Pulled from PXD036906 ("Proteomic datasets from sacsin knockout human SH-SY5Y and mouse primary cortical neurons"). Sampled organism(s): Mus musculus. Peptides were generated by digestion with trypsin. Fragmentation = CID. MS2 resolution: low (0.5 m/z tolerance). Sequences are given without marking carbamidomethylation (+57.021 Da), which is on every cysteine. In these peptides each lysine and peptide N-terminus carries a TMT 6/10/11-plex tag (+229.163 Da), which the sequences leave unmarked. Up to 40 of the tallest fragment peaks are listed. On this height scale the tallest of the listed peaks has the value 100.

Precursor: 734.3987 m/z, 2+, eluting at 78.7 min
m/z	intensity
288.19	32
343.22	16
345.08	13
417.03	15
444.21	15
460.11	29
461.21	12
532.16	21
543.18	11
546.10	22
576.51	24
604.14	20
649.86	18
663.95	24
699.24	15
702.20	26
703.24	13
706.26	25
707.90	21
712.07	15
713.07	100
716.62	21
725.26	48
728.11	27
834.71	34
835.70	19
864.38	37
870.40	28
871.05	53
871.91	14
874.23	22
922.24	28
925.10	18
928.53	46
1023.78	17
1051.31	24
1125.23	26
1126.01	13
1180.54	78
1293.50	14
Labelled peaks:
288.19: y2 +LR
417.03: y3 +E
546.10: y4 +E
925.10: y7 +YSE
1125.23: y9 +TV
343.22: b1 +L
444.21: b2 +T
543.18: b3 +V
706.26: b4 +Y
922.24: b6 +SE
1051.31: b7 +E
1180.54: b8 +E
1293.50: b9 +L
725.26: parent-H2O²⁺
Ranking:
1. LTVYSEEELR: 99%
Elemental formula: C62[13C]4H107N14[15N]O22
Matched intensity: 35%
From protein: Pericentriolar material 1 protein (Pcm1, Q9R0L6)
Protein positions: 1974-1983